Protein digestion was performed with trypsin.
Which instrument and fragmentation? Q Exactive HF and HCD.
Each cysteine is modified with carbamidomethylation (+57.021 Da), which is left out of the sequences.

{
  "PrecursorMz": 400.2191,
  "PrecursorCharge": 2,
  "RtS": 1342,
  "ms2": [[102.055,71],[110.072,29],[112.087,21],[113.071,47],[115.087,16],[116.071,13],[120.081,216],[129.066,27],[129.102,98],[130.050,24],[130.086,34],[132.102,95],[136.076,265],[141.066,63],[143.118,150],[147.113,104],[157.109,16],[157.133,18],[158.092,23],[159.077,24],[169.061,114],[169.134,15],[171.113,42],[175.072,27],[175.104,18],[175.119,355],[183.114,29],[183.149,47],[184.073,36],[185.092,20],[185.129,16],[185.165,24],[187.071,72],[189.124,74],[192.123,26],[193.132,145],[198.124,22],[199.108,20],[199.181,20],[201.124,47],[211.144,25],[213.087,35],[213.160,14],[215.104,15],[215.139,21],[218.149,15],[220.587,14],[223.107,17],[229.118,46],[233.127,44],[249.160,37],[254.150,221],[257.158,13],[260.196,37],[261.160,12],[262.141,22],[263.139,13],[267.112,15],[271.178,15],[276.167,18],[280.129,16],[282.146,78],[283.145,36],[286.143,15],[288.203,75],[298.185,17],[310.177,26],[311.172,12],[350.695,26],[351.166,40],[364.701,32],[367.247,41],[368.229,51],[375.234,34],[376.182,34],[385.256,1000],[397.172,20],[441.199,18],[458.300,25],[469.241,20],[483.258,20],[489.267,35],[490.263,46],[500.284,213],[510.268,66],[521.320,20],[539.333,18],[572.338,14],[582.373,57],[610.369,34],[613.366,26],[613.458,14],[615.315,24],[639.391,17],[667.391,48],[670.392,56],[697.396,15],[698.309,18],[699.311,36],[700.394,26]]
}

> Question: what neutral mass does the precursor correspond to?
A neutral mass of 798.424 Da follows from (m/z − 1.00728) × 2.

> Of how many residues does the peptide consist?
Length: 7 residues.

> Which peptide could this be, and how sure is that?
EGIDPIR
Confidence: 99%

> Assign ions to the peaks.
- a1+, 102.055
- Imm-R-NH3, 112.087
- y1-H2O+, 157.109
- y1-NH3+, 158.092
- a2+, 159.077
- b2-H2O+, 169.061
- y1+, 175.119
- b2+, 187.071
- y2-NH3+, 271.178
- b3-H2O+, 282.146
- y2+, 288.203
- y5-H2O++, 298.185
- y3-H2O+, 367.247
- y3-NH3+, 368.229
- y3+, 385.256
- b4-H2O+, 397.172
- y4-NH3+, 483.258
- y4+, 500.284
- y5+, 613.366
- y6+, 670.392

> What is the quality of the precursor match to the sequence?
Against the calculated m/z of 400.2191, the error is +0.1 ppm.

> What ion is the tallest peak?
The peak at m/z 385.256 is y3+: the last 3 residues (PIR), charge 1+.